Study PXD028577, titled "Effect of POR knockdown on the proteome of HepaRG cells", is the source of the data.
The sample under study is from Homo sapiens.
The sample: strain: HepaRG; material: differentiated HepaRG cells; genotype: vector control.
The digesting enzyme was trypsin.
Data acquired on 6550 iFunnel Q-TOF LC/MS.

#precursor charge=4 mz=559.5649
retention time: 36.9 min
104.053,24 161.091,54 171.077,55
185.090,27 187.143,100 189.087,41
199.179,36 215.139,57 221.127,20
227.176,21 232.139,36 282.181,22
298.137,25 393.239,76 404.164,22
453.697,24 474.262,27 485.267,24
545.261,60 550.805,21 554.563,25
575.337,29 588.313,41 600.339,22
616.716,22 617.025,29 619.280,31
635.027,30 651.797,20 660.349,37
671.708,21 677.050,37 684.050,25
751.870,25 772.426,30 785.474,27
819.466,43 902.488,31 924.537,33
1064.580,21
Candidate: STQAPLIIRPDSGNPLDTVLK
How sure: fairly high, 90%
Explained intensity: 34% | Residues whose order the peaks leave open: S1-T2, Q3-A4, P5-L6, I7-N14, P15-L16, D17-K21
Assignments: 161.091 [a(2)], 171.077 [b(2)-H2O], 189.087 [b(2)], 282.181 [APL internal], 393.239 [y(7)(2+)], 575.337 [y(5)], 588.313 [b(11)-NH3(2+)], 660.349 [b(13)-NH3(2+)], 785.474 [y(7)], 819.466 [y(15)(2+)], 924.537 [y(17)(2+)]